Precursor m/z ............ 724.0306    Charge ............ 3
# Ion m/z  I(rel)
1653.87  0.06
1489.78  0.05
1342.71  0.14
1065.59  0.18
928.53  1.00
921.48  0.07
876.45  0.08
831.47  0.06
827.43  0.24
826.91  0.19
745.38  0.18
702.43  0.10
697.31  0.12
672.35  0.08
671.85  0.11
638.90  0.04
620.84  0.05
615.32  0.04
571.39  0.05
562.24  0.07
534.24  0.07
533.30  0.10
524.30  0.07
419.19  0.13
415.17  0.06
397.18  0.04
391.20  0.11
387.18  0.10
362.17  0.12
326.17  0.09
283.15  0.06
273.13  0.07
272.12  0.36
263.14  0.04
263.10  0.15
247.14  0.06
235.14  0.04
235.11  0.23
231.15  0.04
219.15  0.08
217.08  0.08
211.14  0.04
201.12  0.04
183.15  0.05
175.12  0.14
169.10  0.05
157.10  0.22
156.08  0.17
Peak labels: 175.12 y(1) +R, 571.39 y(5), 702.43 y(6) +M, 831.47 y(7) +E, 928.53 y(8) +P, 1065.59 y(9) +H, 533.30 y(9)²⁺, 1342.71 y(12) +GGY, 671.85 y(12)²⁺, 1489.78 y(13) +F, 745.38 y(13)²⁺, 826.91 y(14)²⁺ +Y, 876.45 y(15)²⁺ +V, 157.10 b(2) +GV, 272.12 b(3) +D, 419.19 b(4) +F, 524.30 y(9)-H2O²⁺, 391.20 a(4), 219.15 int(FV-CO), 235.11 int(DF-CO), 247.14 int(FV), 263.10 int(DF), 263.14 int(VY), 362.17 int(VDF), 415.17 int(GGYH)
Ranking:
* GVDFVYFGGYHPEMGLLLR: 99%
Modifications: none | Formula: C103H148N24O26S | Monoisotopic mass: 2169.0717 Da | Share of listed intensity explained: 70% | Backbone bonds with an ion: 12 of 18 | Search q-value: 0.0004 | Organism: Cupriavidus metallidurans | Cleavage: one end was not made by the enzyme | Residues whose order the peaks leave open: G1-V2, G8-Y10, G15-L18

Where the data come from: The sample material stems from Cupriavidus metallidurans CH34. Experimental condition: medium: Tris-buffered mineral salt medium with sodium gluconate. Proteins were cut into peptides with trypsin. Instrument and fragmentation method: Orbitrap Exploris 480, HCD.